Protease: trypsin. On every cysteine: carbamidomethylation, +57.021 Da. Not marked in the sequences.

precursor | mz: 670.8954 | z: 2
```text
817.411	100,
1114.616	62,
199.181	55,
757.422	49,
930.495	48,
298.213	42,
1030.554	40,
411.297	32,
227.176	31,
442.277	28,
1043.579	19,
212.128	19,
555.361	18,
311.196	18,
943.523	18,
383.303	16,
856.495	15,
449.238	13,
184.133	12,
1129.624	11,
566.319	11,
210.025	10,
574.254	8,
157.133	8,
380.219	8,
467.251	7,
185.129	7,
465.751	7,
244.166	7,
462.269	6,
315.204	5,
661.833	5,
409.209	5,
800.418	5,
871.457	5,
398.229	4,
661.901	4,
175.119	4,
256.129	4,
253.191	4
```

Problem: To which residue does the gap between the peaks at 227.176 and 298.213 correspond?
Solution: The match is alanine (A): gap 71.037, residue mass 71.037.

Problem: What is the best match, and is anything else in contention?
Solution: {"LIAILPEEFAPK": "confident"}

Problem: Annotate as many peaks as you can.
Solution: {"244.166": "y2 +PK", "315.204": "y3 +A", "462.269": "y4 +F", "817.411": "y7 +PEE", "409.209": "y7^2", "930.495": "y8 +L", "465.751": "y8^2", "1043.579": "y9 +I", "1114.616": "y10 +A", "227.176": "b2 +LI", "298.213": "b3 +A", "411.297": "b4 +I", "199.181": "a2", "383.303": "a4", "157.133": "internal-IA-CO", "185.129": "internal-IA", "574.254": "internal-PEEFA"}

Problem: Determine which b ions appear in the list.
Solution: b2, b3 and b4.